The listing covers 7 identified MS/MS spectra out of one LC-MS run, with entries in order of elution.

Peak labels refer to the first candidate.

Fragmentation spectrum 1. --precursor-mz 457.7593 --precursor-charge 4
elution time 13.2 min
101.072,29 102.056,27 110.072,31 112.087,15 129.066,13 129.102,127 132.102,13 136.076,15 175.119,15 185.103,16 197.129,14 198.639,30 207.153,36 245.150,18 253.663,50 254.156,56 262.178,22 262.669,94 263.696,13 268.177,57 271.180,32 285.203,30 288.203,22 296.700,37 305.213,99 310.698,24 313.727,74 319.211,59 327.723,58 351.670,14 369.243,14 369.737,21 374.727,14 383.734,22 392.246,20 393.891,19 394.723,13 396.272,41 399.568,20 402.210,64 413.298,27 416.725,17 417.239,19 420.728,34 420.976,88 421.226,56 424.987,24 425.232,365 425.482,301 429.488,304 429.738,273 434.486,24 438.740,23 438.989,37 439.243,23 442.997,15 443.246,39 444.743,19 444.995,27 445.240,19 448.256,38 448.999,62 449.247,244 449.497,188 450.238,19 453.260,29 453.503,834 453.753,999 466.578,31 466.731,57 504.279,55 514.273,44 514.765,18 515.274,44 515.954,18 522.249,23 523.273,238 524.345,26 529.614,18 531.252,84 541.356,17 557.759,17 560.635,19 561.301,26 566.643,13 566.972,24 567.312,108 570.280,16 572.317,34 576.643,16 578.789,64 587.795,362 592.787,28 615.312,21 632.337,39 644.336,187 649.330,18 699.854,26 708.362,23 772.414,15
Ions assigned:
132.102: y1 +L
288.203: y2 +R
504.279: y4 +SE
632.337: y5 +Q
394.723: y6++ +R
523.273: y8++ +EQ
587.795: y9++ +E
644.336: y10++ +L
708.362: y11++ +Q
772.414: y12++ +K
515.274: y12+++
567.312: y13+++ +R
285.203: b2 +KR
413.298: b3 +K
207.153: b3++
541.356: b4 +Q
271.180: b4++
327.723: b5++ +L
392.246: b6++ +E
399.568: b9+++ +EQR
514.273: b12+++ +QSE
615.312: y5-NH3
450.238: y7-NH3++
514.765: y8-NH3++
578.789: y9-H2O++
699.854: y11-NH3++
268.177: b2-NH3
396.272: b3-NH3
198.639: b3-NH3++
262.178: b4-H2O++
262.669: b4-NH3++
319.211: b5-NH3++
383.734: b6-NH3++
448.256: b7-NH3++
453.260: parent-H2O++++
453.503: parent-NH3++++
101.072: Imm-Q
102.056: Imm-E
112.087: Imm-R-NH3
453.753: parent-NH3++++ 13C
Candidate sequences:
1) KRKQLEEQRQSERL, 0.99
Mods: none | Observed mass: 1827.008 Da | Order not fixed by the main ion series: E7-Q8, S11-E12

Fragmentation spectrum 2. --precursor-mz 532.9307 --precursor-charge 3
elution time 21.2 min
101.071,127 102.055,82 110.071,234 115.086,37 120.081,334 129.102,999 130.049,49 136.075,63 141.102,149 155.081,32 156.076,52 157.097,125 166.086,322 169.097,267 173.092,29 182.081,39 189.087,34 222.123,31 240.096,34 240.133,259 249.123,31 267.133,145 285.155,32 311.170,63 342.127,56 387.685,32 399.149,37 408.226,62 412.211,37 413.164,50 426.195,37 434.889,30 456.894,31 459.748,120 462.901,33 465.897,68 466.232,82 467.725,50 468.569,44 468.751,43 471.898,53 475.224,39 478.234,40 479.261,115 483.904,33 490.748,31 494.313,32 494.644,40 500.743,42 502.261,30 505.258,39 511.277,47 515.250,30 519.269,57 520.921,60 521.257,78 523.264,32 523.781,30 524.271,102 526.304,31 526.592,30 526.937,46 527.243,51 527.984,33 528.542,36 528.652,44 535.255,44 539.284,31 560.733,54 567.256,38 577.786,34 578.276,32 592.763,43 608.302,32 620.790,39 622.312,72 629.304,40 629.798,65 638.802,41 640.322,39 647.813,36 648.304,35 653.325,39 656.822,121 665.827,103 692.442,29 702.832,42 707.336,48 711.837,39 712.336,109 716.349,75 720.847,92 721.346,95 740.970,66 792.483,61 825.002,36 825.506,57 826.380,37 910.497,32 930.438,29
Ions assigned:
166.086: y1 +F
267.133: y2 +T
535.255: y9++
592.763: y10++ +D
656.822: y11++ +K
720.847: y12++ +Q
157.097: b2 +GV
285.155: b3 +Q
930.438: b8
622.312: b11++ +KNA
665.827: b12++ +S
716.349: b13++ +T
249.123: y2-H2O
647.813: y11-H2O++
648.304: y11-NH3++
711.837: y12-H2O++
712.336: y12-NH3++
521.257: b9-NH3++
577.786: b10-H2O++
578.276: b10-NH3++
129.102: a2
189.087: int. ST
101.071: Imm-Q
120.081: Imm-F
721.346: y12++ 13C
Candidate sequences:
1) GVQKDRMDKNASTF, 0.99
Mods: none | Observed mass: 1595.770 Da | Order not fixed by the main ion series: G1-V2, R6-D8, K9-A11

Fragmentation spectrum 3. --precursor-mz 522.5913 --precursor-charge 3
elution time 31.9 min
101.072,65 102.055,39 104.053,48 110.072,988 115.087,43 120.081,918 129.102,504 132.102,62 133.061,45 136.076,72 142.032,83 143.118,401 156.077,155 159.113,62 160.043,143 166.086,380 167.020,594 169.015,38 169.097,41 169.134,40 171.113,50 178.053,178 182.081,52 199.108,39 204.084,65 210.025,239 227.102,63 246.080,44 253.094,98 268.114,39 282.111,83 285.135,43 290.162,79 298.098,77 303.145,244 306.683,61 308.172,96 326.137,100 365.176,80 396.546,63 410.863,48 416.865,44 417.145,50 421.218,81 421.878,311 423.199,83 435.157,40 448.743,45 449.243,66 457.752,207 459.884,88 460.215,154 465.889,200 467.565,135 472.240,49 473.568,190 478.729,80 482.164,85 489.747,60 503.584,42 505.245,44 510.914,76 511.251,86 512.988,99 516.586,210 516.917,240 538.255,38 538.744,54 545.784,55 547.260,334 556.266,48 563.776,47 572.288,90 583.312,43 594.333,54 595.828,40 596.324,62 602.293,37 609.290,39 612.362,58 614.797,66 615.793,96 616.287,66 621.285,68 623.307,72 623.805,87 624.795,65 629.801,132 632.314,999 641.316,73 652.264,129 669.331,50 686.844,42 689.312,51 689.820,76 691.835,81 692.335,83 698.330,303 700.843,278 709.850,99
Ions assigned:
166.086: y1 +F
303.145: y2 +H
602.293: y5 +LAD
457.752: y7++ +RR
572.288: y9++ +ND
629.801: y10++ +D
698.330: y11++ +H
465.889: y11+++
503.584: y12+++ +L
171.113: b2 +GL
308.172: b3 +H
423.199: b4 +D
652.264: b6 +ND
632.314: b11++
700.843: b12++ +H
285.135: y2-H2O
448.743: y7-H2O++
449.243: y7-NH3++
563.776: y9-NH3++
621.285: y10-NH3++
689.820: y11-NH3++
290.162: b3-H2O
623.307: b11-H2O++
623.805: b11-NH3++
691.835: b12-H2O++
692.335: b12-NH3++
143.118: a2
516.586: parent-H2O+++
516.917: parent-NH3+++
253.094: int. HD
482.164: int. HDND
110.072: Imm-H
120.081: Imm-F
Candidate sequences:
1) GLHDNDRRLADHF, 0.99
Mods: none | Observed mass: 1564.752 Da | Order not fixed by the main ion series: N5-D6, L9-D11

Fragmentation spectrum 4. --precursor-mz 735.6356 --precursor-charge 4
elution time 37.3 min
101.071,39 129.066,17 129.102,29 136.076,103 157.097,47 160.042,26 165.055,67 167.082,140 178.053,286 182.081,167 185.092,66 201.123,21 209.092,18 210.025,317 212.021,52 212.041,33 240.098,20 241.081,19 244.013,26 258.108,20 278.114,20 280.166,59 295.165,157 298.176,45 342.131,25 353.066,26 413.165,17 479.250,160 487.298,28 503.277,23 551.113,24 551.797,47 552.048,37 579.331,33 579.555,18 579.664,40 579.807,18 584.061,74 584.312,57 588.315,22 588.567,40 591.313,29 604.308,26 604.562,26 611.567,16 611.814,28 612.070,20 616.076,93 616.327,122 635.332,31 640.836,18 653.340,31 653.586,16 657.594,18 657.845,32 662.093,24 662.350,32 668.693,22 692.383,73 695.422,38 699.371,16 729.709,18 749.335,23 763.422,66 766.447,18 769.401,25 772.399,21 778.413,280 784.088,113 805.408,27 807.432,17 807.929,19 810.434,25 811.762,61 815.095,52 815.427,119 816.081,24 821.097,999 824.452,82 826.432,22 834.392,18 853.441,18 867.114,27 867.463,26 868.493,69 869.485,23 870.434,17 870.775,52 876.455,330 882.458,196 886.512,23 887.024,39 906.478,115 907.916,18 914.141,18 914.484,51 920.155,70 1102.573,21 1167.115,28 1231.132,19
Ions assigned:
182.081: y1 +Y
295.165: y2 +L
479.250: y4 +PS
867.114: y23+++
695.422: b6
635.332: b11++
699.371: b12++ +K
763.422: b13++ +K
868.493: b15++ +PL
579.331: b15+++
692.383: b19+++
1167.115: b21++ +EE
778.413: b21+++
1231.132: b22++ +Q
821.097: b22+++
853.441: b23+++ +P
882.458: b24+++ +S
920.155: b25+++ +L
157.097: int. PS-CO
167.082: int. PS-H2O
185.092: int. PS
201.123: int. SL
240.098: int. EQ-H2O
258.108: int. EQ
280.166: int. PSL-H2O
298.176: int. PSL
342.131: int. PED
101.071: Imm-Q
136.076: Imm-Y
579.664: b15+++ 13C
Candidate sequences:
1) IARKPEDRSSEKKPLPGNAEEQPSLY, 0.99
Mods: none | Observed mass: 2938.513 Da | Order not fixed by the main ion series: I1-R3, K4-E6, D7-E11, P14-L15, P16-A19

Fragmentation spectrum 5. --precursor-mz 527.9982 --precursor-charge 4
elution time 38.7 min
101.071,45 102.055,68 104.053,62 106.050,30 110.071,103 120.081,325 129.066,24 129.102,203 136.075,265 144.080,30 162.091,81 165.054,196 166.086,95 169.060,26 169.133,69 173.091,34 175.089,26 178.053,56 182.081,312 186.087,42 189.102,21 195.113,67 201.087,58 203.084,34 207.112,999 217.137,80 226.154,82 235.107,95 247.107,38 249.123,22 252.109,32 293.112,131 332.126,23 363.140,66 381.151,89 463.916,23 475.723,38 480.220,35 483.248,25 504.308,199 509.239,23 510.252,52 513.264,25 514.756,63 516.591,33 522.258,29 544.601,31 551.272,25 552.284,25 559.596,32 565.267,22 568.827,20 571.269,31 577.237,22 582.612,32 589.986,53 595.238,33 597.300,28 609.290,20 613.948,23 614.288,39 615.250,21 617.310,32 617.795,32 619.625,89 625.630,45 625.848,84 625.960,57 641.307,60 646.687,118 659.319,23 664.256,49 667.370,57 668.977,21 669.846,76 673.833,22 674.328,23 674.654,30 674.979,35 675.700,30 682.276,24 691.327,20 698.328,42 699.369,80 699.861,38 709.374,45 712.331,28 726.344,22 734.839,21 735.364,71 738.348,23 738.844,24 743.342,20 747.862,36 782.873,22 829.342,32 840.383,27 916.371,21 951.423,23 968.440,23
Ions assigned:
182.081: y1 +Y
641.307: y5
712.331: y6 +A
840.383: y7 +Q
968.440: y8 +Q
597.300: y10++ +PK
698.328: y12++ +DS
747.862: y13++ +V
544.601: y14+++ +H
582.612: y15+++ +N
625.630: y16+++ +E
674.654: y17+++ +F
235.107: b2 +SF
615.250: b5 +ENH
829.342: b7 +VD
916.371: b8 +S
571.269: b10++ +PK
734.839: b13++ +QQA
293.112: y2-H2O
951.423: y8-NH3
475.723: y8-H2O++
726.344: b13-NH3++
207.112: a2
173.091: int. AE-CO
175.089: int. MA-CO
201.087: int. AE
203.084: int. MA
226.154: int. PK
252.109: int. NH
332.126: int. MAE
363.140: int. ENH-H2O
381.151: int. ENH
480.220: int. ENHV
101.071: Imm-Q
102.055: Imm-E
104.053: Imm-M
110.071: Imm-H
120.081: Imm-F
136.075: Imm-Y
625.960: y16+++ 13C
Candidate sequences:
1) SFENHVDSPKQQAKMAEY, 0.99
Mods: none | Observed mass: 2107.964 Da | Order not fixed by the main ion series: P9-K10, K14-E17

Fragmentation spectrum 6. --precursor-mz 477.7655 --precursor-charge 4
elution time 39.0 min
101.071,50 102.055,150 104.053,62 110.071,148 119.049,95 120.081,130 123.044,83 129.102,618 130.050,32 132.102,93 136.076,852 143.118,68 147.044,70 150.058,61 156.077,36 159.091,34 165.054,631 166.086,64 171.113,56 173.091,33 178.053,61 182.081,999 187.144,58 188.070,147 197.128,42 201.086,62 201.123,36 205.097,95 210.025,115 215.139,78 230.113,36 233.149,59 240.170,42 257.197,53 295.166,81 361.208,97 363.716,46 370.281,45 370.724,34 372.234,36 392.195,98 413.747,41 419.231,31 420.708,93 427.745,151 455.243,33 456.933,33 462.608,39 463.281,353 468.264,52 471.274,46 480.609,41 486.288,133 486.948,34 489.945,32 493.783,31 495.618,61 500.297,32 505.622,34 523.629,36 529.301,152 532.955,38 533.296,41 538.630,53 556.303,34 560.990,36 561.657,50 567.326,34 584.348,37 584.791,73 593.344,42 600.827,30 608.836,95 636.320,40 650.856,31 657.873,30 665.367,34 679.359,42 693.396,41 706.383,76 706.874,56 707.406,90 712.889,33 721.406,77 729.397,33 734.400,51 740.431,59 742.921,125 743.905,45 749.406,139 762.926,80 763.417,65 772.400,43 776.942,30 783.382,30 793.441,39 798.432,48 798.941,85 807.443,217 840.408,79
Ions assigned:
182.081: y1 +Y
295.166: y2 +L
257.197: b2 +KK
129.102: b2++
370.281: b3 +I
493.783: b9++
650.856: b12++ +KEG
707.406: b13++ +L
742.921: b14++ +A
495.618: b14+++
807.443: b15++ +E
538.630: b15+++
240.170: b2-NH3
734.400: b14-NH3++
798.432: b15-H2O++
798.941: b15-NH3++
102.055: Imm-E
136.076: Imm-Y
Candidate sequences:
1) KKIGSKENTKEGLAELY, 0.99
Mods: none | Observed mass: 1907.033 Da | Order not fixed by the main ion series: G4-T9, K10-G12

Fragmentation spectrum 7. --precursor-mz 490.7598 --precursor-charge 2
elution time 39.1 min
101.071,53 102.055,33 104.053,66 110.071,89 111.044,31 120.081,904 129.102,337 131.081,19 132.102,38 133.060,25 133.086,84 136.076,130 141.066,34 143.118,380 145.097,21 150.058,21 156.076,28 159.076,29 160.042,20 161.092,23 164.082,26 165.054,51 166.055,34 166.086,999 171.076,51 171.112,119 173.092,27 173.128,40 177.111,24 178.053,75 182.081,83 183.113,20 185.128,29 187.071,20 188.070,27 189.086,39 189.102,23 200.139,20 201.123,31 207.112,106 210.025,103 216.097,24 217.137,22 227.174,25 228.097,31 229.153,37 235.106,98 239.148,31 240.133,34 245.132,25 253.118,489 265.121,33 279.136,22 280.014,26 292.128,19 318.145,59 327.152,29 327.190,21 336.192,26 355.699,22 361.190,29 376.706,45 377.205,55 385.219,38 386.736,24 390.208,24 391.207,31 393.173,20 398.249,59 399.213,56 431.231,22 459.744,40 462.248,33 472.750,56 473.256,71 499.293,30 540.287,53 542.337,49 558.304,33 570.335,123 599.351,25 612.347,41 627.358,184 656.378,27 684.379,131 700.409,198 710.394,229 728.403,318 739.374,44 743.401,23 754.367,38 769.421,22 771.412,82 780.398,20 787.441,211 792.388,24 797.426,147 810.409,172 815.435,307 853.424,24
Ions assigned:
166.086: y1 +F
253.118: y2 +S
739.374: y7
810.409: y8 +A
462.248: y9++ +L
171.112: b2 +GL
398.249: b4 +AR
499.293: b5 +T
570.335: b6 +A
627.358: b7 +G
728.403: b8 +T
815.435: b9 +S
235.106: y2-H2O
393.173: y4-H2O
710.394: b8-H2O
355.699: b8-H2O++
797.426: b9-H2O
399.213: b9-H2O++
143.118: a2
542.337: a6
700.409: a8
787.441: a9
131.081: int. GT-CO
141.066: int. GT-H2O
145.097: int. TA-CO
159.076: int. GT
161.092: int. TS-CO
171.076: int. TS-H2O
173.092: int. TA
185.128: int. LA
189.086: int. TS
120.081: Imm-F
Candidate sequences:
1) GLARTAGTSF, 0.99
Mods: none | Observed mass: 979.505 Da | Order not fixed by the main ion series: none

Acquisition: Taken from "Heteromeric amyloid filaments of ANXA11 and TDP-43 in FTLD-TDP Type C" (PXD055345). The material is from Homo sapiens. Experimental condition: material: prefrontal cortex, sarkosyl-insoluble filament extract; clinical group: FTLD-TDP type C; extract: sarkosyl-insoluble, chymotrypsin digest; fraction: 2. Protease for the digest: chymotrypsin. These are HCD spectra acquired on Q Exactive Plus.